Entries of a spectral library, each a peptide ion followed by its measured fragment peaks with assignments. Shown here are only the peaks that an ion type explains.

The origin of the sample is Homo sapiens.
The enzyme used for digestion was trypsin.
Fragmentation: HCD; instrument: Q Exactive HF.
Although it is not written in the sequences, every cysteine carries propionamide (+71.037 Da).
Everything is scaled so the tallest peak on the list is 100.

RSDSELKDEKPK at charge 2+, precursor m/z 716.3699
#1 [129.102,52] = y1-H2O
#2 [147.113,13] = y1
#3 [226.155,22] = y2-H2O
#4 [244.166,100] = y2
#5 [258.145,9] = EK internal
#6 [359.167,15] = b3
#7 [372.261,9] = y3
#8 [501.306,23] = y4
#9 [594.797,36] = b10^2+
#10 [643.323,15] = b11^2+
#11 [707.375,28] = precursor-H2O^2+
#12 [707.869,39] = precursor-NH3^2+
#13 [816.420,8] = b7
#14 [931.448,37] = b8
#15 [1060.492,11] = b9
#16 [1188.587,58] = b10
Confidence: fairly confident